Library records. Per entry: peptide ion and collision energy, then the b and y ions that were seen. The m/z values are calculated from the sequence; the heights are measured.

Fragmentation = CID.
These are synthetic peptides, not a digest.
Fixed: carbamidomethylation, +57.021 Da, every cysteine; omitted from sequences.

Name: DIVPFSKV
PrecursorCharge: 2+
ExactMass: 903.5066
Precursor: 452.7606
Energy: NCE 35
mzs: [229.118, 289.171, 328.187, 338.705, 394.221, 577.334, 659.340, 676.403, 787.435]
intensities: [44, 3, 46, 7, 9, 100, 1, 39, 5]
ion: ["b2+", "y5++", "b3+", "y6++", "b7++", "y5+", "b6+", "y6+", "b7+"]

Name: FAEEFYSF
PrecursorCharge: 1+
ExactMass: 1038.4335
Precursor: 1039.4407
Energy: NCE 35
mzs: [348.155, 416.182, 477.198, 563.250, 624.266, 692.293, 787.330, 821.335, 874.362, 892.372]
intensities: [5, 1, 19, 5, 37, 11, 100, 4, 82, 6]
ion: ["b3+", "y3+", "b4+", "y4+", "b5+", "y5+", "b6+", "y6+", "b7+", "y7+"]

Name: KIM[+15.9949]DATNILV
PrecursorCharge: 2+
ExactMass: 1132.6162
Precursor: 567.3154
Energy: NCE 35
mzs: [231.170, 338.670, 389.222, 452.234, 458.297, 508.776, 559.345, 575.286, 676.333, 790.376, 903.460, 1016.544]
intensities: [8, 2, 1, 18, 3, 100, 7, 1, 3, 2, 27, 4]
ion: ["y2+", "b6++", "b3+", "b8++", "y4+", "b9++", "y5+", "b5+", "b6+", "b7+", "b8+", "b9+"]

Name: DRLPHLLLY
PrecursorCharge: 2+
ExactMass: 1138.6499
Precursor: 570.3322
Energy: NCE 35
mzs: [182.081, 272.135, 295.165, 310.169, 366.711, 385.219, 408.249, 423.253, 479.795, 512.819, 521.333, 619.331, 732.415, 755.445, 845.499, 958.583]
intensities: [2, 1, 9, 10, 39, 3, 2, 100, 78, 5, 2, 12, 13, 3, 17, 1]
ion: ["y1+", "b2+", "y2+", "b5++", "b6++", "b3+", "y3+", "b7++", "b8++", "y8++", "y4+", "b5+", "b6+", "y6+", "b7+", "b8+"]

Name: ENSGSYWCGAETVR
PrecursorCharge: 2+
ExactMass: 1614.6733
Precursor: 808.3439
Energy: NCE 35
mzs: [274.187, 331.125, 375.235, 475.178, 504.278, 571.258, 575.315, 614.774, 632.336, 638.242, 643.285, 686.801, 792.367, 824.321, 978.446, 984.352, 1041.373, 1112.410, 1141.510, 1228.542, 1241.453, 1285.563, 1342.500, 1372.595, 1441.569]
intensities: [4, 2, 18, 2, 31, 3, 9, 3, 61, 6, 3, 20, 84, 3, 100, 6, 2, 4, 33, 8, 7, 9, 2, 9, 3]
ion: ["y2+", "b3+", "y3+", "b5+", "y4+", "y9++", "y5+", "y10++", "y6+", "b6+", "y11++", "y12++", "y7+", "b7+", "y8+", "b8+", "b9+", "b10+", "y9+", "y10+", "b11+", "y11+", "b12+", "y12+", "b13+"]

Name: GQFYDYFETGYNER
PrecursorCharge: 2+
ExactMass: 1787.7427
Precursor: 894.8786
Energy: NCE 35
mzs: [304.162, 333.156, 418.204, 496.219, 581.268, 611.246, 638.289, 647.273, 728.804, 739.337, 774.309, 802.339, 866.368, 868.380, 921.378, 1015.448, 1050.420, 1151.468, 1178.511, 1208.490, 1293.538, 1371.553, 1456.602, 1485.596, 1603.670, 1614.638]
intensities: [6, 12, 26, 8, 25, 19, 80, 2, 2, 99, 40, 48, 5, 82, 30, 100, 46, 36, 57, 13, 56, 24, 40, 7, 17, 3]
ion: ["y2+", "b3+", "y3+", "b4+", "y4+", "b5+", "y5+", "y10++", "y11++", "y6+", "b6+", "y12++", "y13++", "y7+", "b7+", "y8+", "b8+", "b9+", "y9+", "b10+", "y10+", "b11+", "y11+", "b12+", "y12+", "b13+"]